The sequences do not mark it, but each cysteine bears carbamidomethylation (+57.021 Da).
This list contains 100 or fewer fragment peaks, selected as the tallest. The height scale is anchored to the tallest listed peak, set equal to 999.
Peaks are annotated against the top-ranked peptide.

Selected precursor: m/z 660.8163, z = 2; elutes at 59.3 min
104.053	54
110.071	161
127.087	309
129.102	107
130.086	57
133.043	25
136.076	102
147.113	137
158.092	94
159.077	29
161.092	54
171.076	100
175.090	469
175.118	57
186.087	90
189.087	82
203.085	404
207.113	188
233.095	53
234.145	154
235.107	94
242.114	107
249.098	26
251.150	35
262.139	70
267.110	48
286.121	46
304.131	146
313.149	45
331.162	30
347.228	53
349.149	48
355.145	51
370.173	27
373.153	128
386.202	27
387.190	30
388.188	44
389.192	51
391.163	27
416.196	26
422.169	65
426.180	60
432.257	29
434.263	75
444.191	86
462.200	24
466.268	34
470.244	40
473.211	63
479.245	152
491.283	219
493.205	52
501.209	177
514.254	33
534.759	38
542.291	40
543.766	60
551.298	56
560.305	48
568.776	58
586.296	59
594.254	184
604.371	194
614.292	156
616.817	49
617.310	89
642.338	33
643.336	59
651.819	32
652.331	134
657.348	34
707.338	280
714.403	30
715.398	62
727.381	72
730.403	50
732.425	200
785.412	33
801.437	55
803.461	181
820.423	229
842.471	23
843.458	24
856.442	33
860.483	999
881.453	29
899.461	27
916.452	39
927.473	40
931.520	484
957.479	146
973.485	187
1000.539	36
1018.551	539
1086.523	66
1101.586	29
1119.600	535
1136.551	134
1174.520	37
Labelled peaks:
- immonium H, 110.071
- y1-H2O+, 129.102
- y1-NH3+, 130.086
- immonium C(cam), 133.043
- y1+, 147.113
- a2+, 207.113
- b2+, 235.107
- y2+, 262.139
- y3+, 422.169
- a4+, 473.211
- y8++, 479.245
- y4+, 493.205
- b4+, 501.209
- y9-H2O++, 534.759
- y9++, 543.766
- a5+, 586.296
- y5+, 594.254
- b5+, 614.292
- y6+, 707.338
- b6+, 727.381
- y7+, 820.423
- b8-H2O+, 881.453
- b8+, 899.461
- y8+, 957.479
- y9+, 1086.523
- b10+, 1174.520
Plausible peptides:
1. SFEHLITACDK	very high
Chemical formula: C57H89N15O19S; Precursor error: +0.0 ppm; Bonds covered: 9 of 10; Observed mass: 1319.618 Da; Order not fixed by the main ion series: S1-F2
Probable second peptide in the scan: AMTSAGAQLGSISK, 2+, precursor 661.34. Ions: b2+ 203.085, y2+ 234.145, b3+ 304.131, y3+ 347.228, b4+ 391.163, y4+ 434.263, b5+ 462.200, y5+ 491.283, y7+ 732.425, y8+ 803.461, y9+ 860.483, y10+ 931.520, y11+ 1018.551, y12+ 1119.600

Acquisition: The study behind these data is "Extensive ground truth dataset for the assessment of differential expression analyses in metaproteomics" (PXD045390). The proteins had been digested by trypsin. Peptides were fragmented with HCD and the spectra were recorded on Orbitrap Exploris 480.